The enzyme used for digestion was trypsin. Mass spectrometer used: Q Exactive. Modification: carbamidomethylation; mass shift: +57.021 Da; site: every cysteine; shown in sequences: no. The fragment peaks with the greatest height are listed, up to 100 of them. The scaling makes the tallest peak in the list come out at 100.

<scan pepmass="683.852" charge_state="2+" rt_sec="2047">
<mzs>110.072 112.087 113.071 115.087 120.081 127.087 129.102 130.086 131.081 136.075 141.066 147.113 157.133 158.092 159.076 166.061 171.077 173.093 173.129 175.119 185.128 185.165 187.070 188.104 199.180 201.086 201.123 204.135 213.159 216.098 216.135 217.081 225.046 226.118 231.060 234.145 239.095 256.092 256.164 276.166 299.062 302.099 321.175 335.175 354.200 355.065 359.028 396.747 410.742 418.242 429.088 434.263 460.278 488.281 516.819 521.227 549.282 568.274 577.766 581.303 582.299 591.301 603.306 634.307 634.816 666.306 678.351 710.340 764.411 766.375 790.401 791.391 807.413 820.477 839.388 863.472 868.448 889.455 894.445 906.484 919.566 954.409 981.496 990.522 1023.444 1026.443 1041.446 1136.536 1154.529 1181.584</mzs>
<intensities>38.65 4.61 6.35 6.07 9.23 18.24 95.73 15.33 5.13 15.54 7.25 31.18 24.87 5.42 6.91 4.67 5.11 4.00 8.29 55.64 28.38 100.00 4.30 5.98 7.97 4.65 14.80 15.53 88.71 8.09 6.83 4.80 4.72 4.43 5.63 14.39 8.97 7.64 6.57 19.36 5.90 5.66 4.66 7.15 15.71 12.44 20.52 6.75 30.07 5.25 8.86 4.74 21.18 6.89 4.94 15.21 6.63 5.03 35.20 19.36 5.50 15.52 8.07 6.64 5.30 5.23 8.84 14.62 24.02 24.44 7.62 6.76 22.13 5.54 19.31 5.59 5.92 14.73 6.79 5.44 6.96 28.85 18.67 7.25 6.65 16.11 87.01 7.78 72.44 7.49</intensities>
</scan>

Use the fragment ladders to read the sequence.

The precursor at m/z 683.852 with charge 2+ has a neutral mass of 1365.689 Da.

y series, read from the C-terminus, starting from water plus a proton (19.018):
y1 147.113: +128.095 = K
y3 418.242: +271.129 = possibly D + R
y4 581.303: +163.061 = Y
y5 710.340: +129.037 = E
y6 839.388: +129.048 = E
y7 954.409: +115.021 = D
y8 1041.446: +87.037 = S
y9 1154.529: +113.083 = L/I
From the last y ion to the whole peptide (MH+): 212.17 = possibly L/I + V

Putting the steps together: {212.17}LSDEEY{271.129}K. This is not a full sequence. I and L are not distinguished.

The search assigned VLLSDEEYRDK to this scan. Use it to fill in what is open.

VL weighs 212.152, for the gap of 212.17.
RD weighs 271.128, for the gap of 271.129.
The peptide's calculated mass is 1365.678 Da.

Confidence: 90%
Annotation: y1 = 147.113 | y3 = 418.242 | y4 = 581.303 | y5 = 710.340 | y6 = 839.388 | y7 = 954.409 | y8 = 1041.446 | y8++ = 521.227 | y9 = 1154.529 | y9++ = 577.766 | y10++ = 634.307 | b2 = 213.159 | y1-H2O = 129.102 | y1-NH3 = 130.086 | y8-H2O = 1023.444 | a2 = 185.165 | Imm-R-NH3 = 112.087 | Imm-Y = 136.075